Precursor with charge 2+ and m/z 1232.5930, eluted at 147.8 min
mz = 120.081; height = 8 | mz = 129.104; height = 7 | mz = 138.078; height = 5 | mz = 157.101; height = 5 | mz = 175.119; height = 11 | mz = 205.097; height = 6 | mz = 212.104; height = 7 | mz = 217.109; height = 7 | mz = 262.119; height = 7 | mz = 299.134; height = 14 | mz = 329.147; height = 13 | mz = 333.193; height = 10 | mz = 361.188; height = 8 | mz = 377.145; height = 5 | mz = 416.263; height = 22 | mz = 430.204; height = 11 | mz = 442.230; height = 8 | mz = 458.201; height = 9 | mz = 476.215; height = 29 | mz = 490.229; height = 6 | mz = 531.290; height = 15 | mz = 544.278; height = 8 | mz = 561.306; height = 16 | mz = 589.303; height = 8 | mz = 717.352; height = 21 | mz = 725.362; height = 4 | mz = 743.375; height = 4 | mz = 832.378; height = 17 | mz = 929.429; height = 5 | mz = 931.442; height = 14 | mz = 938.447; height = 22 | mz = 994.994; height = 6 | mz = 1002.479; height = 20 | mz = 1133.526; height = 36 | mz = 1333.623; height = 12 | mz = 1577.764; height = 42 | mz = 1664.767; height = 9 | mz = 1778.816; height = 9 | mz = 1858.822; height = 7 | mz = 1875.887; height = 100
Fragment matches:
175.119 → y_1 +R
416.263 → y_4 +AAV
531.290 → y_5 +D
717.352 → y_7 +AD
832.378 → y_8 +D
931.442 → y_9 +V
1002.479 → y_10 +A
1133.526 → y_11 +M
1333.623 → y_13 +TV
1577.764 → y_15 +PF
1778.816 → y_17 +NS
1875.887 → y_18 +P
938.447 → y_18++
994.994 → y_19++ +I
205.097 → b_2 +FG
262.119 → b_3 +G
361.188 → b_4 +V
476.215 → b_5 +D
589.303 → b_6 +I
458.201 → b_5-H2O
333.193 → a_4
561.306 → a_6
212.104 → internal-PN
299.134 → internal-PNS
329.147 → internal-GGVD
120.081 → imm F
Possible identities:
#1 FGGVDIPNSPFTVMAVDADDAAVR 99%
Monoisotopic mass: 2463.1740 Da | From protein: Filamin B (FLNB, A0A1D5NYG3) | Protein positions: 1739-1762 | Observed mass: 2463.171 Da

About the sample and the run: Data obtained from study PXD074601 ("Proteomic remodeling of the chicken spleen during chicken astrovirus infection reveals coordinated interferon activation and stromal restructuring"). Taxonomy: Gallus gallus. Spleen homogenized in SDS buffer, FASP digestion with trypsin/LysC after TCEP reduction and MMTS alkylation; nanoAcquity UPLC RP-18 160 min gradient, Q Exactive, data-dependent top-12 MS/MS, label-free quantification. Recorded for this sample: strain: specific-pathogen-free White Leghorn; material: spleen; time: 4 days post-infection. Enzyme: trypsin. Instrument used: Q Exactive.